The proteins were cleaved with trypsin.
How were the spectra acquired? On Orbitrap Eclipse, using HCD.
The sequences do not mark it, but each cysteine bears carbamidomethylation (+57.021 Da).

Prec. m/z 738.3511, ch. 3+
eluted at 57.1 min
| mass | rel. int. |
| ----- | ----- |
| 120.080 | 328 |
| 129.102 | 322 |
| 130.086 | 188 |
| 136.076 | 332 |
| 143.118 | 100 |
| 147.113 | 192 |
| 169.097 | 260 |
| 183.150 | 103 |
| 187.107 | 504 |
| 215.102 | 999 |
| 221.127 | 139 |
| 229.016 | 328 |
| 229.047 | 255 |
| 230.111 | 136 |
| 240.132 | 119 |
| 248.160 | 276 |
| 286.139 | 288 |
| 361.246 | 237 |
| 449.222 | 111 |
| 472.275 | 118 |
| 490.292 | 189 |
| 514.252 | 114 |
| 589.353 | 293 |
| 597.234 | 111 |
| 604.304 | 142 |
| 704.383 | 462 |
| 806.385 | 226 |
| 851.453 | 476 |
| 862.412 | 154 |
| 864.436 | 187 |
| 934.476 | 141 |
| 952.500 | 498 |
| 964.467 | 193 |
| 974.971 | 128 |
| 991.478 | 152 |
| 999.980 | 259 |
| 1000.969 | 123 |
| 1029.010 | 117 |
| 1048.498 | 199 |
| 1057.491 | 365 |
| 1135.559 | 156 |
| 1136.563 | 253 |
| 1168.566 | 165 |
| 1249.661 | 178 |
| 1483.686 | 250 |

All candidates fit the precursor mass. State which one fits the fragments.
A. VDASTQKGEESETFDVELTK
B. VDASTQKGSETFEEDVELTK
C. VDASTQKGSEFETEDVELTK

VDASTQKGEESETFDVELTK, candidate A. Tally of matched b and y ions: 16 for A, 13 for B and 14 for C.

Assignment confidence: high
Annotated peaks: imm F (120.080), y1-H2O (129.102), y1-NH3 (130.086), y1 (147.113), a2 (187.107), b2 (215.102), y2 (248.160), b3 (286.139), y3 (361.246), y4-H2O (472.275), y4 (490.292), y5 (589.353), y6 (704.383), y14^2 (806.385), y7 (851.453), y8-H2O (934.476), y8 (952.500), y17^2 (964.467), y18-NH3^2 (991.478), y18^2 (999.980), y19-H2O^2 (1048.498), y19^2 (1057.491), y10 (1168.566), y13 (1483.686)